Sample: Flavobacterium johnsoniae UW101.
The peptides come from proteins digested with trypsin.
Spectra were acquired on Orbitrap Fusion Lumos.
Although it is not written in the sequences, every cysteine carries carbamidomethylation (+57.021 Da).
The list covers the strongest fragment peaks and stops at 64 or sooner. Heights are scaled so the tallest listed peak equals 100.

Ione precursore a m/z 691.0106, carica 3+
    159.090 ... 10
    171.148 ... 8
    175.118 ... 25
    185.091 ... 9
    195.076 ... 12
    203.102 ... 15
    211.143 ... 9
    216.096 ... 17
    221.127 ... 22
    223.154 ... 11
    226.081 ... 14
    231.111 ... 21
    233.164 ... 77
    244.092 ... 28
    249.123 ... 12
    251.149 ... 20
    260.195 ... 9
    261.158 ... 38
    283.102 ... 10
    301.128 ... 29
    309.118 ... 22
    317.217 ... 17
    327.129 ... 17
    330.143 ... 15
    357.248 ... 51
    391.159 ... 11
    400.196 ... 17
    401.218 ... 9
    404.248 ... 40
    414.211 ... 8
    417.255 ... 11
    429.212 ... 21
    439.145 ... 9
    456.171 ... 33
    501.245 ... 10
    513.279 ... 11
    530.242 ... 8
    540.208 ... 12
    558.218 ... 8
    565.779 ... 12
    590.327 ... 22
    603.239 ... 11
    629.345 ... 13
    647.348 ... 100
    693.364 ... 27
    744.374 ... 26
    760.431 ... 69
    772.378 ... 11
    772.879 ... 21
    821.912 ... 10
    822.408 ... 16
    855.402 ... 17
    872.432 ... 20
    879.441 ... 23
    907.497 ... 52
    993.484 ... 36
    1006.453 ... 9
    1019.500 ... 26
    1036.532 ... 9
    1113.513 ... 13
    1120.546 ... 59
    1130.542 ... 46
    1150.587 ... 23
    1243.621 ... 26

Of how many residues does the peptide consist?
Length: 16 residues.

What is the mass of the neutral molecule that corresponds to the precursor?
In daltons, 2070.010, from (m/z − 1.00728) × 3.

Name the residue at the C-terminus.
Arginine, symbol R.

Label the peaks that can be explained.
imm. W at 159.090; y1+ at 175.118; a2+ at 231.111; b3+ at 330.143; int FEN at 391.159; int VYH at 400.196; a4+ at 401.218; int YHL at 414.211; y3+ at 417.255; b4+ at 429.212; int VYHL at 513.279; y8++ at 565.779; y5+ at 693.364; y11++ at 772.378; y12++ at 821.912; y12++ 13C at 822.408; y6+ at 879.441; y7+ at 993.484; y8-NH3+ at 1113.513; y8+ at 1130.542; y9+ at 1243.621

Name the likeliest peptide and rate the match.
{"[-17.0265]-QFAVVYHLHNWFENKR": "secure"}

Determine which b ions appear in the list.
b3 and b4.

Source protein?
NADH-quinone oxidoreductase subunit C (nuoC, A5FKI8), residues 73 to 88.